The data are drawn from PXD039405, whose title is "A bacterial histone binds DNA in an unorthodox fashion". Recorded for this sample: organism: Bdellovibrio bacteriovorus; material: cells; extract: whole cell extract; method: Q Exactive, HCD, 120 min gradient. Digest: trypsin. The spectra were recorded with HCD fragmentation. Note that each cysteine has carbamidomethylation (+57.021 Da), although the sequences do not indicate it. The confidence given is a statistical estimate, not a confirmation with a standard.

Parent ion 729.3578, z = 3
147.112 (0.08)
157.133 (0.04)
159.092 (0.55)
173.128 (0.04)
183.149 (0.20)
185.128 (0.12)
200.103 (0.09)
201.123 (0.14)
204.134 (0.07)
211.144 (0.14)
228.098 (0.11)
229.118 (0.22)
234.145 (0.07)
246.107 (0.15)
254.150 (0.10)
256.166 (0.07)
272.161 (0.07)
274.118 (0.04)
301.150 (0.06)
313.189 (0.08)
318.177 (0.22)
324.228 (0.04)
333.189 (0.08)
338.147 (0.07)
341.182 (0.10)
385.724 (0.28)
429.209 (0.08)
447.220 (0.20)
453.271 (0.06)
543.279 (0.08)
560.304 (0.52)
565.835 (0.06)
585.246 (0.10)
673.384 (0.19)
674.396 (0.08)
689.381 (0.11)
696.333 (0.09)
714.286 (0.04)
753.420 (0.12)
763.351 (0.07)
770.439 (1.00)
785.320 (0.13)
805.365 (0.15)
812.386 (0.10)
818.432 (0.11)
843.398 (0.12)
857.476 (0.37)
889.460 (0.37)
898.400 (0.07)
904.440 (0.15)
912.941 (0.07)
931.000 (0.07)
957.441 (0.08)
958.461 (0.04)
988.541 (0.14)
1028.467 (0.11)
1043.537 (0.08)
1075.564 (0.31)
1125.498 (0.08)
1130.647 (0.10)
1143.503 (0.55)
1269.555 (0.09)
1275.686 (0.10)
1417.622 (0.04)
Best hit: SGTLAEHFNADWSPILENGK [99%]
Modified residues: none
Monoisotopic mass: 2185.0440 Da
Precursor mass error: +3.5 ppm
Matched intensity: 66%
Cleavages seen: 14 of 19
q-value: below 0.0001
Protein match: Mannose-6-phosphate isomerase (B9G79_04660, A0A1Z3N617)
Observed mass: 2185.052 Da
Stretches of unproven order: S1-T3, L4-H7
Annotation: y1 147.112, y2 204.134, y3 318.177, y4 447.220, y5 560.304, y6 673.384, y7 770.439, y7++ 385.724, y8 857.476, b3 246.107, b7 696.333, b8 843.398, b9 957.441, b10 1028.467, b11 1143.503, y3-NH3 301.150, y4-H2O 429.209, y5-NH3 543.279, y7-NH3 753.420, b3-H2O 228.098, b4-H2O 341.182, b11-H2O 1125.498, b15-NH3++ 805.365, internal LA-CO 157.133, internal PI-CO 183.149, internal LA 185.128, internal PI 211.144, internal GTL-H2O 254.150, internal GTL 272.161, internal WS 274.118, internal PIL 324.228, internal AEH 338.147, internal PILE 453.271, immonium W 159.092